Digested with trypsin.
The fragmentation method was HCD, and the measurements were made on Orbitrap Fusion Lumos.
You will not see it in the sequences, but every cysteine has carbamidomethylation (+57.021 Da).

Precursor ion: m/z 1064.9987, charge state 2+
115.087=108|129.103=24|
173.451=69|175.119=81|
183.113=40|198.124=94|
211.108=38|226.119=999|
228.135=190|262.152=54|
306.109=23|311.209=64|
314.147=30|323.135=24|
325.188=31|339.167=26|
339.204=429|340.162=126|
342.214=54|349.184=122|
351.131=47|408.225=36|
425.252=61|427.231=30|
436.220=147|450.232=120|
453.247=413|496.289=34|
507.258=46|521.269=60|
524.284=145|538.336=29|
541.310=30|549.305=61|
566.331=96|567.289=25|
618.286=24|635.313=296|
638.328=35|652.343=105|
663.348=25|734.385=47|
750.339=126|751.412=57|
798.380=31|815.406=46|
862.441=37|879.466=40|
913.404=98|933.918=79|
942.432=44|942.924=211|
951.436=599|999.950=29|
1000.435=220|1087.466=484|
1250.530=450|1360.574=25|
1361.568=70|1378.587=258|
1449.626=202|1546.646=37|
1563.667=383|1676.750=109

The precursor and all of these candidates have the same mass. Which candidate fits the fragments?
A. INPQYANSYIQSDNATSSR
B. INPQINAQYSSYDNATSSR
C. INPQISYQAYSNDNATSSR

B

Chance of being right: 99%
Annotated peaks: 175.119 = y1; 262.152 = y2; 349.184 = y3; 450.232 = y4; 521.269 = y5; 635.313 = y6; 750.339 = y7; 913.404 = y8; 1000.435 = y9; 1087.466 = y10; 1250.530 = y11; 1378.587 = y12; 1449.626 = y13; 1563.667 = y14; 1676.750 = y15; 951.436 = y17++; 228.135 = b2; 325.188 = b3; 453.247 = b4; 566.331 = b5; 751.412 = b7; 879.466 = b8; 618.286 = y6-NH3; 1360.574 = y12-H2O; 1361.568 = y12-NH3; 1546.646 = y14-NH3; 942.432 = y17-H2O++; 942.924 = y17-NH3++; 999.950 = y18-NH3++; 211.108 = b2-NH3; 436.220 = b4-NH3; 549.305 = b5-NH3; 663.348 = b6-NH3; 734.385 = b7-NH3; 862.441 = b8-NH3; 425.252 = a4; 538.336 = a5; 198.124 = int PQ-CO; 226.119 = int PQ; 314.147 = int NAQ; 339.204 = int PQI; 340.162 = int NPQ; 427.231 = int QINA; 524.284 = int PQINA; 652.343 = int PQINAQ